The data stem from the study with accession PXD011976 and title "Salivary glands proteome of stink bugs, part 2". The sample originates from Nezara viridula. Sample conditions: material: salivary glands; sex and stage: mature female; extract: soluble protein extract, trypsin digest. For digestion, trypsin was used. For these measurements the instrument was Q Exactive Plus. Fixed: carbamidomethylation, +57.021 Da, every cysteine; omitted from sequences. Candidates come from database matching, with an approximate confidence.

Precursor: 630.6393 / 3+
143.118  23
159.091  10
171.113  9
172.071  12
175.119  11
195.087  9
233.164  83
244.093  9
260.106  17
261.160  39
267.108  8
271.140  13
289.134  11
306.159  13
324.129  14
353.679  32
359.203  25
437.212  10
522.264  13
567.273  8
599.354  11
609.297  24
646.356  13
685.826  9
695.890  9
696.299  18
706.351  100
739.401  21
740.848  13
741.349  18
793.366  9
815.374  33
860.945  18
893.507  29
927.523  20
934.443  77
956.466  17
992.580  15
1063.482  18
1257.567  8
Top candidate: FLMQIGHEPMPSYPSR [99%]
Mods: none
Theoretical neutral mass: 1888.8964 Da
Error: -0.2 ppm
Intensity explained: 72%
Bonds covered: 10 of 15
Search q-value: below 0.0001
Precursor neutral mass: 1888.896 Da
Order not fixed by the main ion series: F1-L2, M3-Q4, G6-H7, P9-M10, P14-S15
Peak assignments: 143.118 is int. IG-28; 171.113 is int. IG; 175.119 is y(1); 195.087 is int. GH; 233.164 is a(2); 260.106 is int. MQ; 261.160 is b(2); 267.108 is int. HE; 324.129 is int. GHE; 353.679 is y(6)(2+); 359.203 is y(3); 437.212 is int. IGHE; 522.264 is y(4); 609.297 is y(5); 685.826 is y(12)(2+); 706.351 is y(6); 740.848 is y(13)-18(2+); 741.349 is y(13)-17(2+); 815.374 is y(14)(2+); 934.443 is y(8); 956.466 is b(8); 1063.482 is y(9); 1257.567 is y(11)